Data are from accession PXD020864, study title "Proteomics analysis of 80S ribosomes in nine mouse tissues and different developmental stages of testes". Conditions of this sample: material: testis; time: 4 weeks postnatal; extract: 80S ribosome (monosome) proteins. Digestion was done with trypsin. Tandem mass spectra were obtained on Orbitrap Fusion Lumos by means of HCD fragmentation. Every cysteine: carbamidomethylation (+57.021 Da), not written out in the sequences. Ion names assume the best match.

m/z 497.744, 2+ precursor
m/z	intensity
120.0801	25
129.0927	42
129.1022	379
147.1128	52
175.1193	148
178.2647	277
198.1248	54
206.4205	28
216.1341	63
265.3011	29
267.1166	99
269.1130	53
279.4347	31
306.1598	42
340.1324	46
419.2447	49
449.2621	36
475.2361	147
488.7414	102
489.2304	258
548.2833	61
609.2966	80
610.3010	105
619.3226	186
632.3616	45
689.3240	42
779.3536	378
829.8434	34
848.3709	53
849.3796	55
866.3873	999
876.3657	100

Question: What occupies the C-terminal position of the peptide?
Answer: The residue is arginine (R).

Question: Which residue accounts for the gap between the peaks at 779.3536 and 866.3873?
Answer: The residue matching the gap of 87.0337 is serine (S), residue mass 87.0320.

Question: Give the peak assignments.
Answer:
866.3873	y7
779.3536	y6
489.2304	precursor-NH3 2+
619.3226	y5
175.1193	y1
488.7414	precursor-H2O 2+
216.1341	b2
548.2833	y4
849.3796	y7-H2O isotope
198.1248	b2-H2O
848.3709	y7-H2O
419.2447	y3
306.1598	y2
689.3240	b6

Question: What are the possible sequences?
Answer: KSCAEIMR
Estimated confidence: secure
Lower-ranked matches: none